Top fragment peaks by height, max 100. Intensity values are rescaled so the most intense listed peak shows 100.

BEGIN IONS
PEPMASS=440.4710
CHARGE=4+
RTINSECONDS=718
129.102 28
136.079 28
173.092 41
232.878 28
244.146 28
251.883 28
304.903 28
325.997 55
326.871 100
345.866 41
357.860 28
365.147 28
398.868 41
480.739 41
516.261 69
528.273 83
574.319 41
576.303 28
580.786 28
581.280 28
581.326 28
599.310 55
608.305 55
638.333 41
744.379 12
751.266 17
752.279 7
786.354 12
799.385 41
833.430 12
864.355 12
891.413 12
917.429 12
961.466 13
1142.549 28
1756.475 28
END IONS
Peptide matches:
- ERLEAEAEAQAEKER	90%
Modifications: none
Explained intensity: 29%
Cleavages seen: 4 of 14
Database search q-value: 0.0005
Order not fixed by the main ion series: E1-E4, E8-R15
Ions assigned: 480.739 = y8++ | 516.261 = y9++ +A | 580.786 = y10++ +E | 528.273 = b4+ | 599.310 = b5+ +A | 799.385 = b7+ +EA | 1142.549 = y10-H2O+

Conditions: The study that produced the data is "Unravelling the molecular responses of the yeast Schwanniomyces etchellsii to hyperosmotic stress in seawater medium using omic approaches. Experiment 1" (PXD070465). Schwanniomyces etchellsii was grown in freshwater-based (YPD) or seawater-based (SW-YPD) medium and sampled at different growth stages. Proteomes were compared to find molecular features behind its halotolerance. The sample: organism: Schwanniomyces etchellsii; strain: CECT 11406; material: yeast cells. The protease here was trypsin. Acquisition instrument: TripleTOF 6600+.